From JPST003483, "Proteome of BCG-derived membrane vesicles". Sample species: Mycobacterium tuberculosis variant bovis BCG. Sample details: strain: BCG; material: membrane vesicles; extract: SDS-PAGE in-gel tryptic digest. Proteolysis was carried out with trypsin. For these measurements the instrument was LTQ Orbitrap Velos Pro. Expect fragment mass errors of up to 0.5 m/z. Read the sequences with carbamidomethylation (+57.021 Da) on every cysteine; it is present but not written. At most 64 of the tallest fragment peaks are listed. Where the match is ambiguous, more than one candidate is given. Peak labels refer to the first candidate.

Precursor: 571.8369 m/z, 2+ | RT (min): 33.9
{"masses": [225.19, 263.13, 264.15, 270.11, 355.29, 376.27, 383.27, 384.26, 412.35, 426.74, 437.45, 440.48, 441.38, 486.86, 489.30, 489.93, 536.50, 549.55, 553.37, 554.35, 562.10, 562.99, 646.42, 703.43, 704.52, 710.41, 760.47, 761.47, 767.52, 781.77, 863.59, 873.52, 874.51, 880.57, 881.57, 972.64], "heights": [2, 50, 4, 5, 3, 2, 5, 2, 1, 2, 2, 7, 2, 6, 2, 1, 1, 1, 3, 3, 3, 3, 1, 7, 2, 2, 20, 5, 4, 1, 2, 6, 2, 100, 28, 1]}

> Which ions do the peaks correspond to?
  263.13 y2 +PF
  376.27 y3 +I
  703.43 y6 +GNR
  760.47 y7 +G
  873.52 y8 +L
  486.86 y9++ +V
  270.11 b3 +VAV
  383.27 b4 +L
  440.48 b5 +G
  767.52 b8 +GNR
  880.57 b9 +I
  863.59 b9-NH3
  355.29 a4
  562.99 precursor-H2O++
  441.38 b5 isotope
  704.52 y6 isotope
  761.47 y7 isotope
  874.51 y8 isotope
  881.57 b9 isotope

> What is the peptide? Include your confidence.
  VAVLGGNRIPF: 99%

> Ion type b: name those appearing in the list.
b3, b4, b5, b8 and b9.